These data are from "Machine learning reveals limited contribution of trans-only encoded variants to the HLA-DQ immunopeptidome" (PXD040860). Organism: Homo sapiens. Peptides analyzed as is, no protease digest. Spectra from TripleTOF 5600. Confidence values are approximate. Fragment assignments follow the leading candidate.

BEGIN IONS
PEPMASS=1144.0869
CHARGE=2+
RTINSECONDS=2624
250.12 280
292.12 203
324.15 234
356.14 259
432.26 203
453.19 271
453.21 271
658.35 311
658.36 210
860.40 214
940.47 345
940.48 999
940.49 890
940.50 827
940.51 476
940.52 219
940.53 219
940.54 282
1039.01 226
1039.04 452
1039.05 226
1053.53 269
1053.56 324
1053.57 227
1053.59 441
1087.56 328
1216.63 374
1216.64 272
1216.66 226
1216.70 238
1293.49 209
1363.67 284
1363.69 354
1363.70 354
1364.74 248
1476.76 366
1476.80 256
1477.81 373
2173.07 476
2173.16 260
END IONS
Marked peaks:
ion	m/z
y4	432.26
y6	658.35
y9	940.49
y10	1053.57
y11	1216.63
y12	1363.70
y13	1476.80
y19	2173.07
int. PEE	356.14
y13 isotope	1477.81
Peptide matches: {"NPPPEEFLFYLPGQPEGIRS": "very likely"}
Modified residues: none
Theoretical neutral mass: 2286.1321 Da
Precursor error: +11.9 ppm
Intensity explained: 28%
Bonds covered: 8 of 19
From protein: CD166 antigen (ALCAM, Q13740)
Measured neutral mass: 2286.159 Da
Residues the ladder does not order: P2-F7, P12-Q14, P15-E16, G17-S20